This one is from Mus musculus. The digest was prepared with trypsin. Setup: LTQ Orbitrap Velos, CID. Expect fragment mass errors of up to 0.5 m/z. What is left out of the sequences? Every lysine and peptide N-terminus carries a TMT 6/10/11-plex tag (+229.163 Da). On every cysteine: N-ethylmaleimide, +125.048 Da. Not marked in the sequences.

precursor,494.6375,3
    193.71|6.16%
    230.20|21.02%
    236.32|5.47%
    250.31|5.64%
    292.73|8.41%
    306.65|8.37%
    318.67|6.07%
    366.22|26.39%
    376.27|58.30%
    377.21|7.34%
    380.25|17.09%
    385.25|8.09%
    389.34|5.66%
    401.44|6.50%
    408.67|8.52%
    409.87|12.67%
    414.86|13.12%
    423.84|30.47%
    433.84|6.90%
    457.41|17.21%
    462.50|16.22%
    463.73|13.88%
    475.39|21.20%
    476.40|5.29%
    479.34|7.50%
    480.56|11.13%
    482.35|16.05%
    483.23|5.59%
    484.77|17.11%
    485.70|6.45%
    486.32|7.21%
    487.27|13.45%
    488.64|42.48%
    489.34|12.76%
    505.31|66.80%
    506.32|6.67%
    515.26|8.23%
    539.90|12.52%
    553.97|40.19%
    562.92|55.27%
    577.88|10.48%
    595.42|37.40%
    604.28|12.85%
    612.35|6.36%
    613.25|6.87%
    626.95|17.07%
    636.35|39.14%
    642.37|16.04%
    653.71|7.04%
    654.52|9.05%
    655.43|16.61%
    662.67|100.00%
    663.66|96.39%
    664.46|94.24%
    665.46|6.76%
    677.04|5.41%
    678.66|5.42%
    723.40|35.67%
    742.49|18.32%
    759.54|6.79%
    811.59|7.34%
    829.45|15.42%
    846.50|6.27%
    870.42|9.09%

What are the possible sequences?
RLIFSMEK
Conf.: 99%

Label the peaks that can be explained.
505.31 (y2); 376.27 (y1); 488.64 (prec-H2O^3+); 553.97 (b7^2+); 636.35 (y3); 595.42 (b3-NH3); 723.40 (y4); 423.84 (b5^2+); 380.25 (b4^2+); 482.35 (b2-NH3); 487.27 (y2-H2O); 414.86 (b5-H2O^2+); 489.34 (b6^2+); 870.42 (y5); 306.65 (b3^2+); 377.21 (y1 iso1); 759.54 (b4); 506.32 (y2 iso1); 612.35 (b3); 846.50 (b5); 193.71 (b1^2+); 318.67 (y3^2+); 250.31 (b2^2+); 483.23 (b2-NH3 iso1)

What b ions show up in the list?
b1, b2, b3, b4, b5, b6 and b7.

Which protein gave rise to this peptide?
Protein odr-4 homolog (Odr4, Q4PJX1), residues 110 to 117.